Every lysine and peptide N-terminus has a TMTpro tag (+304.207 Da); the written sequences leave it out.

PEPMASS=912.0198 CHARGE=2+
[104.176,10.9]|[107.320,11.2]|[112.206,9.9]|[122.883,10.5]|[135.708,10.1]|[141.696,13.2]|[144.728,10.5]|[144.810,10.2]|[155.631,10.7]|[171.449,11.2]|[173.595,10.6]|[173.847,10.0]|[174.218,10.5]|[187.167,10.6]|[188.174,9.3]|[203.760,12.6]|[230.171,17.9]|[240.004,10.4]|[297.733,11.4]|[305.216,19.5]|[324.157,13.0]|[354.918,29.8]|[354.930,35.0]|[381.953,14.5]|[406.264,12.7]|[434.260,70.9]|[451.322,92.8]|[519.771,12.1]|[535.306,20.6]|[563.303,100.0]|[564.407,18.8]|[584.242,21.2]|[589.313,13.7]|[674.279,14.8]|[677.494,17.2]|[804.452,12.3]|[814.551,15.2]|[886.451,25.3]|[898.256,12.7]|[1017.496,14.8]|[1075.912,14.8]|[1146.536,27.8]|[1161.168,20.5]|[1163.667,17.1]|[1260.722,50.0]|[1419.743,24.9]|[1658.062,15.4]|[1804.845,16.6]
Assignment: EEPPEMELLK - 0.99
Modifications: only the fixed ones
Elemental formula: C69[13C]14H137N13[15N]4O25S
Calculated monoisotopic mass: 1822.0043 Da
Error: +11.4 ppm
Cleavages seen: 8 of 9
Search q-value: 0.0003
Observed mass: 1822.025 Da
Fragment matches:
[104.176,10.9] (?)|[107.320,11.2] (?)|[112.206,9.9] (?)|[122.883,10.5] (?)|[135.708,10.1] (?)|[141.696,13.2] (?)|[144.728,10.5] (?)|[144.810,10.2] (?)|[155.631,10.7] (?)|[171.449,11.2] (?)|[173.595,10.6] (?)|[173.847,10.0] (?)|[174.218,10.5] (?)|[187.167,10.6] (?)|[188.174,9.3] (?)|[203.760,12.6] (?)|[230.171,17.9] (?)|[240.004,10.4] (?)|[297.733,11.4] (?)|[305.216,19.5] (whole tag)|[324.157,13.0] (internal-EPP)|[354.918,29.8] (?)|[354.930,35.0] (?)|[381.953,14.5] (?)|[406.264,12.7] (a1)|[434.260,70.9] (b1)|[451.322,92.8] (y1)|[519.771,12.1] (?)|[535.306,20.6] (a2)|[563.303,100.0] (b2)|[564.407,18.8] (y2)|[584.242,21.2] (internal-PPEME)|[589.313,13.7] (?)|[674.279,14.8] (?)|[677.494,17.2] (y3)|[804.452,12.3] (?)|[814.551,15.2] (?)|[886.451,25.3] (b5)|[898.256,12.7] (?)|[1017.496,14.8] (b6)|[1075.912,14.8] (?)|[1146.536,27.8] (b7)|[1161.168,20.5] (?)|[1163.667,17.1] (y7)|[1260.722,50.0] (y8)|[1419.743,24.9] (?)|[1658.062,15.4] (?)|[1804.845,16.6] (?)

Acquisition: The analysed material came from Mus musculus. The protease here was trypsin. MS/MS on Q Exactive HF, fragmentation by HCD.